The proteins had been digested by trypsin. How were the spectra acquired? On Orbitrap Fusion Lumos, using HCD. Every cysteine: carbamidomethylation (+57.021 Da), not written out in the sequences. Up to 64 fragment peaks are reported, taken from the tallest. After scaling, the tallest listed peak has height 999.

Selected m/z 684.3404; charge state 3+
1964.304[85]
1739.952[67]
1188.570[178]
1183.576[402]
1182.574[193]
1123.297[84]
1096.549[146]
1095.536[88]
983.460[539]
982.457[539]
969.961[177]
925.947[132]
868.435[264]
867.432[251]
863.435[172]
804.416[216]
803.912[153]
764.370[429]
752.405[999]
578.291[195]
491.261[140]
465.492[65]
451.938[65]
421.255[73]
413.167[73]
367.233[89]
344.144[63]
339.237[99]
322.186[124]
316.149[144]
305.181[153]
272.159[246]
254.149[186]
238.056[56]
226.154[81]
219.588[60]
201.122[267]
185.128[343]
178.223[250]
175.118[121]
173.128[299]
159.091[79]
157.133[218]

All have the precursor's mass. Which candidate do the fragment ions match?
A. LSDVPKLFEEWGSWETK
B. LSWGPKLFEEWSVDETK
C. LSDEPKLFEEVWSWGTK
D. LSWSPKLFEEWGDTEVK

Choose C, LSDEPKLFEEVWSWGTK.

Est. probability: 0.99
Marked peaks: y(3) = 305.181 | y(4) = 491.261 | y(5) = 578.291 | y(6) = 764.370 | y(7) = 863.435 | y(13)²⁺ = 803.912 | y(14)²⁺ = 868.435 | y(15)²⁺ = 925.947 | b(2) = 201.122 | b(3) = 316.149 | b(10) = 1188.570 | a(2) = 173.128 | internal PKL = 339.237 | W immonium = 159.091 | y(13)²⁺+i = 804.416
Looks chimeric with: LASLDDPFSVFR (2+, m/z 683.85): y(1) = 175.118 | b(2) = 185.128 | b(3) = 272.159 | y(2) = 322.186 | y(3) = 421.255 | y(6) = 752.405 | y(7) = 867.432 | y(8) = 982.457 | y(9) = 1095.536 | y(10) = 1182.574